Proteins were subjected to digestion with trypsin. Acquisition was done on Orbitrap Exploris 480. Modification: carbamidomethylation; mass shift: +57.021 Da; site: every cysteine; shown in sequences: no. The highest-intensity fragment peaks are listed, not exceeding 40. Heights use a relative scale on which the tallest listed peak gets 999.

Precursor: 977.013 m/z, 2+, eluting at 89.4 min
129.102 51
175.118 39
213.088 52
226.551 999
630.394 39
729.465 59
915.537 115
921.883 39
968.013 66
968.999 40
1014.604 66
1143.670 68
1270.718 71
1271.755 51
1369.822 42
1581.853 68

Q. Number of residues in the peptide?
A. Residues: 16.

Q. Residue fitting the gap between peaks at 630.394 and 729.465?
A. Difference 99.071, in line with valine (V) (residue mass 99.068).

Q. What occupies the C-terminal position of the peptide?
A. Arginine, written R.

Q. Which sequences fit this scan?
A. QENPDVQQVWVQTLLR, 99%

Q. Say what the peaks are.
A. y1 (175.118), y5 (630.394), y6 (729.465), y7 (915.537), precursor-H2O²⁺ (968.013), y8 (1014.604), y10 (1270.718), y11 (1369.822), y13 (1581.853)

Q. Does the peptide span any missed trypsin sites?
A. The peptide contains none.

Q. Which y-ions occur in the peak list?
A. y1, y5, y6, y7, y8, y10, y11 and y13.

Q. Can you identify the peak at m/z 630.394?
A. You are looking at y5 at m/z 630.394, which corresponds to the last 5 residues (QTLLR), charge 1+.

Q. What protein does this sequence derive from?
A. Glutamate decarboxylase (FOMPIDRAFT_1056929, S8ESI2, Fomitopsis schrenkii), residues 430 to 445.